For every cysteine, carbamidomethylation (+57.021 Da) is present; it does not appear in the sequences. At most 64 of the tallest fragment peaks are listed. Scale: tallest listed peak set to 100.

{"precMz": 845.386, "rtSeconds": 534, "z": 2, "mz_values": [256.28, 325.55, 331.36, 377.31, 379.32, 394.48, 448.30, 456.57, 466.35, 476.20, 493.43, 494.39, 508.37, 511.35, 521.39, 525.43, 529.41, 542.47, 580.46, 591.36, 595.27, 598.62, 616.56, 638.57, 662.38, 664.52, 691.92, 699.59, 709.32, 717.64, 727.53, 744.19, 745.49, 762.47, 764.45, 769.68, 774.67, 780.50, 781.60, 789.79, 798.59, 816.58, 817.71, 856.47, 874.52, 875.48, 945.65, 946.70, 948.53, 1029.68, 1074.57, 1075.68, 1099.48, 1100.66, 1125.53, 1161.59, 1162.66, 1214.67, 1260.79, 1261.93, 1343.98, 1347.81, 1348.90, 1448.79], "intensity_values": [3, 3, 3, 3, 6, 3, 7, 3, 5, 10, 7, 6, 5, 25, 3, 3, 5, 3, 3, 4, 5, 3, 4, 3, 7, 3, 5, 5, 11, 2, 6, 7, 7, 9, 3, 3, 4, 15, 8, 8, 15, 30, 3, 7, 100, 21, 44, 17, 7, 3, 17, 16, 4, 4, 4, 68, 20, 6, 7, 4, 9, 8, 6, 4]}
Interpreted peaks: y4 (476.20); b6-H2O (511.35); b6 (529.41); y5 (591.36); b7 (616.56); y6 (662.38); b8-H2O (727.53); b8 (745.49); b9-H2O (798.59); b9 (816.58); b9 13C (817.71); y8-H2O (856.47); y8 (874.52); y8 13C (875.48); y9 (945.65); y9 13C (946.70); y10 (1074.57); b12 (1099.48); y11 (1161.59); y11 13C (1162.66); b13 (1214.67); y12 (1260.79); y12 13C (1261.93); b14 (1343.98); y13 (1347.81); y13 13C (1348.90); y14 (1448.79)
Plausible peptides:
1) SGPTSVSEAPDADEATR (99%)
Molecular formula: C67H108N20O31 | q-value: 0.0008

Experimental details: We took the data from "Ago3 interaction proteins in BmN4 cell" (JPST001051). Species of origin: Bombyx mori. The study looks for proteins that co-immunoprecipitate with the PIWI protein Ago3 in silkworm BmN4 cells, to find a Vasa-like helicase acting in piRNA ping-pong amplification. Lysates prepared with or without 1 mM EDTA were immunoprecipitated with anti-Ago3 antibody and the bound proteins were identified by mass spectrometry. BmN4 lysate in Co-IP buffer with or without EDTA; anti-Ago3 antibody crosslinked to Protein G Dynabeads; SDS elution; nanoLC-MS/MS on LTQ Orbitrap Velos, positive mode, CID; Sequest HT search against UniProt Bombyx mori. The protease used was trypsin. Spectra were recorded on LTQ Orbitrap Velos using CID fragmentation. Fragment m/z values are accurate only to about 0.5.